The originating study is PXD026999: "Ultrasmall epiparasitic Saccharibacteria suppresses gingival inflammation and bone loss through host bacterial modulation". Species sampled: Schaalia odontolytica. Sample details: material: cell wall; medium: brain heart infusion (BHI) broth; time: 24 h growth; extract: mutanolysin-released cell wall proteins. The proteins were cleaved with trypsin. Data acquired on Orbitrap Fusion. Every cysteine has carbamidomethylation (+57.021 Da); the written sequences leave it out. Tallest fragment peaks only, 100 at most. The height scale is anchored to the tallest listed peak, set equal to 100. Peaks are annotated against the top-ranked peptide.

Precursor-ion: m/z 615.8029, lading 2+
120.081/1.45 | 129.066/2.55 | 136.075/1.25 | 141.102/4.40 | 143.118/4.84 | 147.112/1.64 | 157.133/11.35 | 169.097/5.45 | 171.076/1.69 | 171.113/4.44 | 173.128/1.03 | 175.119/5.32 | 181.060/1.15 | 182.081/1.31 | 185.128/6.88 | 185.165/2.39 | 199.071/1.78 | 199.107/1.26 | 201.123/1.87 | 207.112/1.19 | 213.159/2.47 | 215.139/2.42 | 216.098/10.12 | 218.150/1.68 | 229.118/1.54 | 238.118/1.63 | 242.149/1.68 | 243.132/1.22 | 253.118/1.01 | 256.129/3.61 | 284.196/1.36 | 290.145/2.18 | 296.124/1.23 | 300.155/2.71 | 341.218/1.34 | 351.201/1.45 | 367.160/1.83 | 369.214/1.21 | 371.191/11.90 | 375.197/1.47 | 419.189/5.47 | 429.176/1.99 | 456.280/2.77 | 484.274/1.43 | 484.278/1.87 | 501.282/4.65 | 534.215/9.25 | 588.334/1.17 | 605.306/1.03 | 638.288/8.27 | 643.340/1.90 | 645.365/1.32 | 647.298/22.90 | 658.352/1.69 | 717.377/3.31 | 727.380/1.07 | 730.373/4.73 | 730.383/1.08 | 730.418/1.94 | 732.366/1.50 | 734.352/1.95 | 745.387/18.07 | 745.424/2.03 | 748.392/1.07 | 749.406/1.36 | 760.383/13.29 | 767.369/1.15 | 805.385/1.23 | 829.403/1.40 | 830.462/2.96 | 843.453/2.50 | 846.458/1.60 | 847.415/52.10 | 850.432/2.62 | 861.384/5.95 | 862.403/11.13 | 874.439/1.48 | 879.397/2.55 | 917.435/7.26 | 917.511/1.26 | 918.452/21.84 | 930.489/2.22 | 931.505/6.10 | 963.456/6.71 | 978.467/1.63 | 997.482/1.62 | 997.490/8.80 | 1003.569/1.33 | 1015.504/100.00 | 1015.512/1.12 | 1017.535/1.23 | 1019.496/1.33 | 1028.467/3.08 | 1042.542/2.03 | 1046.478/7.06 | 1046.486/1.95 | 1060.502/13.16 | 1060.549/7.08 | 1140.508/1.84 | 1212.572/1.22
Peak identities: 175.12 y1 +R, 290.15 y2 +D, 419.19 y3 +E, 534.22 y4 +D, 647.30 y5 +L, 760.38 y6 +I, 847.42 y7 +S, 918.45 y8 +A, 1015.50 y9 +P, 216.10 b2 +TN, 829.40 y7-H2O, 997.49 y9-H2O, 199.07 b2-NH3, 296.12 b3-NH3, 367.16 b4-NH3, 141.10 int PA-CO, 169.10 int PA, 173.13 int SI-CO, 201.12 int SI, 229.12 int LD, 238.12 int PAS-H2O, 256.13 int PAS, 369.21 int PASI
Putative peptide: TNPASILDEDR
Estimated probability: 99%
Next best: nothing close
Mods: none | Chemical formula: C50H83N15O21 | Matched intensity: 53% | Bonds covered: 9 of 10 | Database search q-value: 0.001 | Observed mass: 1229.591 Da | Termini: one end was not made by the enzyme